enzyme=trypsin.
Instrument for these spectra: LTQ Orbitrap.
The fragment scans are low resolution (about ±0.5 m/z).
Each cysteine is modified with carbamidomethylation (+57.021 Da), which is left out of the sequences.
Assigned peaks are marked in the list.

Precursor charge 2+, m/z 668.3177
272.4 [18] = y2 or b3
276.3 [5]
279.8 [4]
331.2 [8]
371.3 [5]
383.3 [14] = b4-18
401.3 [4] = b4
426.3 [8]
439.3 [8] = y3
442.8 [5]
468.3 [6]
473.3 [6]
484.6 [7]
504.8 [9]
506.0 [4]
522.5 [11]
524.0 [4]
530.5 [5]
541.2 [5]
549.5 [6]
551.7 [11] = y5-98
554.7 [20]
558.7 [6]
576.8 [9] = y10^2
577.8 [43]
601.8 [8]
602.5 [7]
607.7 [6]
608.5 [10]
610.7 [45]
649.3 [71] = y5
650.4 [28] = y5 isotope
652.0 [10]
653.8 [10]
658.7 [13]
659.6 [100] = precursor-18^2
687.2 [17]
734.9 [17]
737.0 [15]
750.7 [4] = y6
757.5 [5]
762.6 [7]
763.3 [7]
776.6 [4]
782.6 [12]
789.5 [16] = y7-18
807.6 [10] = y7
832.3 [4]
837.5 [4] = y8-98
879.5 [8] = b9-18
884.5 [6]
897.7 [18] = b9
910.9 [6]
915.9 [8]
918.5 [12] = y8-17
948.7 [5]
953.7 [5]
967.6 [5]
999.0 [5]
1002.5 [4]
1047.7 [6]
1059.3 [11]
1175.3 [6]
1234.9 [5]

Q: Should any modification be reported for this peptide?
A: Yes. Modification entry: phosphorylation on S10.

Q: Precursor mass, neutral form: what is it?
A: That works out to 1334.621 Da: (m/z − 1.00728) × 2.

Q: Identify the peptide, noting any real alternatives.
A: LASEQGTPLS(+79.97)PR
Confidence in the match: 0.99
Competing matches: n/a

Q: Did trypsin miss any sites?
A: No, none.

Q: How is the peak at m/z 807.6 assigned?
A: The peak at m/z 807.6 comes from y7, that is, the last 7 residues (GTPLSPR), charge 1+.